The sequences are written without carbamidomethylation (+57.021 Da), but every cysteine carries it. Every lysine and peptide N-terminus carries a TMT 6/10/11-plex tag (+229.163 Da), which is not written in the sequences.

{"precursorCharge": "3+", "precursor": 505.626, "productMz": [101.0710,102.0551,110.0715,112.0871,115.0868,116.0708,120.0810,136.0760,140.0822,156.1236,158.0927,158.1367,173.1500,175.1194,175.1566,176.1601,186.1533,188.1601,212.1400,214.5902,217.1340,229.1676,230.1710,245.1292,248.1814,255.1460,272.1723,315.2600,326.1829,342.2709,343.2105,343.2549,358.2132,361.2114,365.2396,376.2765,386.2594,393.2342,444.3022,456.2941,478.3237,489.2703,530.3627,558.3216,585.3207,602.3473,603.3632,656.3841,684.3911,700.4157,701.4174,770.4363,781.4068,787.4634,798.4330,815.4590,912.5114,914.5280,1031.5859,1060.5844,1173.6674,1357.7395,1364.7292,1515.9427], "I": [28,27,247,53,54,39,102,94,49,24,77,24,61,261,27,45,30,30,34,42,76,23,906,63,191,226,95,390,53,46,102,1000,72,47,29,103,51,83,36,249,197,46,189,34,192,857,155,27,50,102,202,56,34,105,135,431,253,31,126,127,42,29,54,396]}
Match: RTDVNPFLAPR, probability 0.99
Chemical formula: C65[13C]4H112N19[15N]O18
Theoretical neutral mass: 1513.8568 Da
Matched intensity: 52%
Taxon: Homo sapiens
Measured neutral mass: 1513.856 Da
Identified fragments: 112.09 imm R-NH3, 120.08 imm F, 158.09 y1-NH3, 175.12 y1, 230.17 whole tag, 255.15 y2-NH3, 272.17 y2, 326.18 y3-NH3, 343.21 y3, 358.21 int(PFL), 456.29 y4, 585.32 b3-NH3, 602.35 b3, 603.36 y5, 684.39 b4-NH3, 700.42 y6, 701.42 b4, 787.46 a5, 798.43 b5-NH3, 815.46 b5, 912.51 b6

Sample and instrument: The specimen is from Homo sapiens. Sample conditions: strain: iPSC line with NKX2-1 GFP and SFTPC tdTomato reporters; material: iPSC-derived alveolar epithelial type 2 cells; genotype: doxycycline-inducible KRAS G12D in AAVS1; extract: whole proteome; tmt mix: doxycycline vs vehicle. Proteolysis: trypsin. Note that the instrument was Q Exactive HF-X. The software merged each recognised isotope cluster into one peak at charge 1.